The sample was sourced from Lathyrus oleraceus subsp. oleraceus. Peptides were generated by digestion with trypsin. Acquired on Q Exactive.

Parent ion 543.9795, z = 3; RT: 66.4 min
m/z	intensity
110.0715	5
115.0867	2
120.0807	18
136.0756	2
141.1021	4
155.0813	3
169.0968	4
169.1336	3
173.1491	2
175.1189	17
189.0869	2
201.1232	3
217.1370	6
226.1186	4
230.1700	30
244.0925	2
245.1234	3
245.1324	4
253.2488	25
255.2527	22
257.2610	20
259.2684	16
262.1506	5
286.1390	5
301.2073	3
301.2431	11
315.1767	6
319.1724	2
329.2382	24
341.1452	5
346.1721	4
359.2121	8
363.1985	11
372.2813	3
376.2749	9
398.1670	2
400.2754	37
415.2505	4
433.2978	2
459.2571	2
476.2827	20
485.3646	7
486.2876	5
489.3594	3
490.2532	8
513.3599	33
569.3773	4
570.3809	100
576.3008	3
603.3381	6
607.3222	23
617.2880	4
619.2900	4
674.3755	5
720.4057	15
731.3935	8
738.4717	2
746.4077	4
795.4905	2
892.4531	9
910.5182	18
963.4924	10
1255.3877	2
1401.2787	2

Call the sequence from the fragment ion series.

Neutral precursor mass: 1628.917 Da, from m/z 543.9795 at charge 3+.

y ions: C-terminus first, starting mass water plus a proton (19.018):
y1 175.1189: +156.1011 = R
y2 262.1506: +87.0317 = S
y3 363.1985: +101.0479 = T
y4 476.2827: +113.0842 = L/I
y5 607.3222: +131.0395 = M
y6 720.4057: +113.0835 = L/I
y8 892.4531: +172.0474 = maybe D + G; order not shown
y9 963.4924: +71.0393 = A
Last y ion to whole peptide (MH+): 666.43 = residues left unassigned

b ladder (N-terminus first), start = proton (1.007):
b1 329.2382: +328.2309 = V with the terminal +229.16
b2 400.2754: +71.0372 = A
b3 513.3599: +113.0845 = L/I
b4 570.3809: +57.0210 = G
b6 738.4717: +168.0908 = maybe A + P; order not shown
b7 795.4905: +57.0188 = G
b8 910.5182: +115.0277 = D

Given the precursor mass, the b ion at 570.3809 and the y ion at 963.4924 break bonds that are 97.06 apart: P

It matches (tmt)-VALGPAGDLMLTSR, which is 1628.912 Da by calculation. The masses do not tell L from I, so that choice is not read from the ladders.

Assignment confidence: 0.99
Explained peaks: y1 (175.1189); y2 (262.1506); y3 (363.1985); y4 (476.2827); y5 (607.3222); y6 (720.4057); y8 (892.4531); y9 (963.4924); b1 (329.2382); b2 (400.2754); b3 (513.3599); b4 (570.3809); b6 (738.4717); b7 (795.4905); b8 (910.5182); y2-NH3 (245.1234); y3-NH3 (346.1721); y4-NH3 (459.2571); a1 (301.2431); a2 (372.2813); a3 (485.3646); internal-PA-CO (141.1021); internal-GP (155.0813); internal-PA (169.0968); internal-TS (189.0869); internal-LM-CO (217.1370); internal-GPA (226.1186); internal-AGD (244.0925); internal-LM (245.1324); internal-GDL (286.1390); internal-PAGD (341.1452); tag ion (230.1700)